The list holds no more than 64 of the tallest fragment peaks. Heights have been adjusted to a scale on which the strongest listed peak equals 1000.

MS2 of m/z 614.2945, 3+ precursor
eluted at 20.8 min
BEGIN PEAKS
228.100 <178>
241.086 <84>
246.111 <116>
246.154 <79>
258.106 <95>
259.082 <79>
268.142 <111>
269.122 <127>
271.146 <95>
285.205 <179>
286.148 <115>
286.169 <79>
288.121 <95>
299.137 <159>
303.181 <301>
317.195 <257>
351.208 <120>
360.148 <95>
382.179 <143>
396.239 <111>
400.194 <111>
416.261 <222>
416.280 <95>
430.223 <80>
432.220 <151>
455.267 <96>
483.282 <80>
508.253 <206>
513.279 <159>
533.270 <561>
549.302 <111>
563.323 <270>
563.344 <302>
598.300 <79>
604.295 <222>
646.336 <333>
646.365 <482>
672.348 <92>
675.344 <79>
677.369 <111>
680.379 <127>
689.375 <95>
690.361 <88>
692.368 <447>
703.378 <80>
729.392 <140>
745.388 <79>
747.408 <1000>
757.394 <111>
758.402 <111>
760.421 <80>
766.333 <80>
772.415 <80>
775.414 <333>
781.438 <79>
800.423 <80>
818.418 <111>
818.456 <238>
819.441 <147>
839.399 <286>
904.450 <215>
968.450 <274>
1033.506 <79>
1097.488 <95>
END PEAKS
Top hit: RKPM(ox)SQEEM(ox)EFIQR
P(correct): 99%
PTMs: oxidation on M4 and oxidation on M9
Calculated mass: 1839.8608 Da
Precursor error: +0.5 ppm
Bonds covered: 8 of 13
Order not fixed by the main ion series: R1-K2, P3-Q6, Q13-R14
Matched peaks: 303.18: y2, 416.26: y3, 563.32: y4, 692.37: y5, 839.40: y6, 968.45: y7, 1097.49: y8, 285.21: b2, 286.15: y2-NH3, 675.34: y5-NH3, 904.45: y7-CH4SO, 680.38: b6-CH4SO

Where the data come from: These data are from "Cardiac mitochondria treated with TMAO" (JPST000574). This sample is of Mus musculus origin. Digestion enzyme: trypsin. Acquired on TripleTOF 5600.